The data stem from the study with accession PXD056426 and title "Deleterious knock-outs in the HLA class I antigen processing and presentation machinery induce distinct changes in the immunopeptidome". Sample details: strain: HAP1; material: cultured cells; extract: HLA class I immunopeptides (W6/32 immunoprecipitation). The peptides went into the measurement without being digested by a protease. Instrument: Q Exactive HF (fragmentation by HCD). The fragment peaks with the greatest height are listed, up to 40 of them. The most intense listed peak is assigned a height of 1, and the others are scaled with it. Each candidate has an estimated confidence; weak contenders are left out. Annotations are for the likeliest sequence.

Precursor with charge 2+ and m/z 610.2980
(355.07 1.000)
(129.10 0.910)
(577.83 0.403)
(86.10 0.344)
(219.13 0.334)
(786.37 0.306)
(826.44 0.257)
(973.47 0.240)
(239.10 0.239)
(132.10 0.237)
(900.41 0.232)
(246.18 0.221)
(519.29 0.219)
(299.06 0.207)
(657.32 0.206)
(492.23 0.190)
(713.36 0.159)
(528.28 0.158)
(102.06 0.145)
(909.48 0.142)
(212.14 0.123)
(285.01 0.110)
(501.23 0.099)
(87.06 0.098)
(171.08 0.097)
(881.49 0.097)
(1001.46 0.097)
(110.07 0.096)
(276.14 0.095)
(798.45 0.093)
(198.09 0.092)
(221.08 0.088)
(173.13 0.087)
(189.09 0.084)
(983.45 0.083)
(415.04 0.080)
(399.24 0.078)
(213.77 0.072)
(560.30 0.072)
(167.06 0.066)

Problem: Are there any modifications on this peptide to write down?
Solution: No, there is none to report.

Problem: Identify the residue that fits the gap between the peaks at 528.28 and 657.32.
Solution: Measured gap 129.04 versus residue mass 129.04: a match to glutamate (E).

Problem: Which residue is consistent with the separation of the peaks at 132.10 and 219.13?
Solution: Gap: 87.03 | Match: serine (S) | Residue mass: 87.03

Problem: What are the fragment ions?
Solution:
  132.10 y1+
  219.13 y2+
  399.24 b3+
  528.28 b4+
  657.32 b5+
  786.37 b6+
  900.41 b7+
  1001.46 b8+
  501.23 b8++
  983.45 b8-H2O+
  492.23 b8-H2O++
  86.10 imm L/I
  87.06 imm N
  102.06 imm E

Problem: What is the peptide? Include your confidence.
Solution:
#1 RELEEENTSL (99%)